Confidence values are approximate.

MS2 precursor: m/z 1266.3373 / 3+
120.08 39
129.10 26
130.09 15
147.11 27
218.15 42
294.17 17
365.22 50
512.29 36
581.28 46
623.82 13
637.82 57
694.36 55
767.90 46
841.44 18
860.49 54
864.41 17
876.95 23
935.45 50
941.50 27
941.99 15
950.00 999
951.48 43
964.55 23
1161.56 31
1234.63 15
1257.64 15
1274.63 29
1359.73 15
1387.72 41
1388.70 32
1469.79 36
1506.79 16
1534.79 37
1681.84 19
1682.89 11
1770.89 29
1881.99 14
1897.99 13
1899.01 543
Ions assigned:
120.08 immonium F
129.10 y1-H2O
130.09 y1-NH3
147.11 y1
218.15 y2
294.17 internal-RH
365.22 y3
512.29 y4
941.50 b15-NH3++
950.00 b15++
964.55 y8
1881.99 b15-NH3
1899.01 b15
Rank 1: NEETFLKKYLYEIARRHPYFYAPELLFFAK
Reliability: toss-up, 60%
Alternative assignments: none close

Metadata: In terms of species, the sample is from Homo sapiens. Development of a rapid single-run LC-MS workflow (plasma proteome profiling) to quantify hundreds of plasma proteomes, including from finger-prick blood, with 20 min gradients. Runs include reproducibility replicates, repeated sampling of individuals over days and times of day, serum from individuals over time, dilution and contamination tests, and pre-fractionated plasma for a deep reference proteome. Conditions of this sample: material: serum. Fragmentation = HCD.